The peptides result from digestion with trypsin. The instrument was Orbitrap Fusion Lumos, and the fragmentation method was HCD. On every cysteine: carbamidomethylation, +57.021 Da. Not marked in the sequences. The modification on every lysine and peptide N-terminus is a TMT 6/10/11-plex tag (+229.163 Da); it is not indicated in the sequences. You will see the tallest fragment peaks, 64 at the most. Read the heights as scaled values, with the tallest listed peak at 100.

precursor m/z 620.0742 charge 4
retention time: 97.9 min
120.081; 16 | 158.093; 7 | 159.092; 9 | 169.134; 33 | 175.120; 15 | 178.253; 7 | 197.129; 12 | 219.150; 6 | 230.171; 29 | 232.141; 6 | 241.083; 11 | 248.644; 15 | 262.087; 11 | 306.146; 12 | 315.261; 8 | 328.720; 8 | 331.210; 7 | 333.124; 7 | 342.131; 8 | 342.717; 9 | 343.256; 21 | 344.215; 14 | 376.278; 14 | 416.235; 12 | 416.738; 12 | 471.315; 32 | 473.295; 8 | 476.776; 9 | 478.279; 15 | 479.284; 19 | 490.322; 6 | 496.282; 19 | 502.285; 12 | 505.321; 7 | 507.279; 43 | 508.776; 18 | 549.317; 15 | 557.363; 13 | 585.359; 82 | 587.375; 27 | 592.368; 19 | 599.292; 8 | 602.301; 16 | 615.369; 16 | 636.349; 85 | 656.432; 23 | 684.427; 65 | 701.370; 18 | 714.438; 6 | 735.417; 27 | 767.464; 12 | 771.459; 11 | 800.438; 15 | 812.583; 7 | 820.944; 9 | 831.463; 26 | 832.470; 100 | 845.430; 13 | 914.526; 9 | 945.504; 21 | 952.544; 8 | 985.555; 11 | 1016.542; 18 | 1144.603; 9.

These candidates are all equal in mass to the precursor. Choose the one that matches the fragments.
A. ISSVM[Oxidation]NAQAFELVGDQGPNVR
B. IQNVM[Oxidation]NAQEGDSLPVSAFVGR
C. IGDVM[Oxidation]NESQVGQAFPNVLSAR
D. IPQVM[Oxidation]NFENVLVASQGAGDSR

Pick B, IQNVM[Oxidation]NAQEGDSLPVSAFVGR. Matched b and y ion counts: 3 for A, 17 for B, 2 for C and 2 for D.

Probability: 0.99
Ion assignments: y1 = 175.120 | y2 = 232.141 | y3 = 331.210 | y4 = 478.279 | y5 = 549.317 | y6 = 636.349 | y7 = 735.417 | y8 = 832.470 | y8(2+) = 416.738 | b1 = 343.256 | b2 = 471.315 | b3 = 585.359 | b4 = 684.427 | b5 = 831.463 | b6 = 945.504 | b7 = 1016.542 | b8 = 1144.603 | y1-NH3 = 158.093 | b5-CH4SO = 767.464 | b7-CH4SO = 952.544 | a1 = 315.261 | a3 = 557.363 | a4 = 656.432 | int. PV-CO = 169.134 | int. PV = 197.129 | int. M[Oxidation]N = 262.087 | int. SAF = 306.146 | int. M[Oxidation]NA = 333.124 | F immonium = 120.081 | intact tag = 230.171